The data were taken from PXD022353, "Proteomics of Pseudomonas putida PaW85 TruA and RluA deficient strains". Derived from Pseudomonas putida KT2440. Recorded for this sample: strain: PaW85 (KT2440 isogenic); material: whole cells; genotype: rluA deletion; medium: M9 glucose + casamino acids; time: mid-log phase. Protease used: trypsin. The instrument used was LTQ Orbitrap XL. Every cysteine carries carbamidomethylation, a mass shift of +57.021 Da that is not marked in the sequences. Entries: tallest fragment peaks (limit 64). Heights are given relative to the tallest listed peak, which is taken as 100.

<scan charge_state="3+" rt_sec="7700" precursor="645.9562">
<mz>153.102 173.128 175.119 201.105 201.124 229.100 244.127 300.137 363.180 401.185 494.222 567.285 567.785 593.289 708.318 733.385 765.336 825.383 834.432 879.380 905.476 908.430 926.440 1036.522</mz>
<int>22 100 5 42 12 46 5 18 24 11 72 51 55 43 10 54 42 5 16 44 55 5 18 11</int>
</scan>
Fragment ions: a2 at 173.128 | y4 at 494.222 | y8 at 879.380 | y5 at 593.289 | y7 at 765.336 | y3 at 363.180 | b8 at 926.440 | b2 at 201.124 | y6 at 708.318 | y1 at 175.119 | b8-H2O at 908.430 | b7 at 825.383
Proposed peptide: TVQVHEMTMNGDVMGMR
Posterior probability: 0.99
Modified residues: none | Precursor mass error: -0.2 ppm | Matched intensity: 50% | Source protein: Transporter (PP_2380, Q88KB0) | Location: 67-83 | Taxon: Pseudomonas putida | Residues whose order the peaks leave open: T1-V2, Q3-M7, G15-M16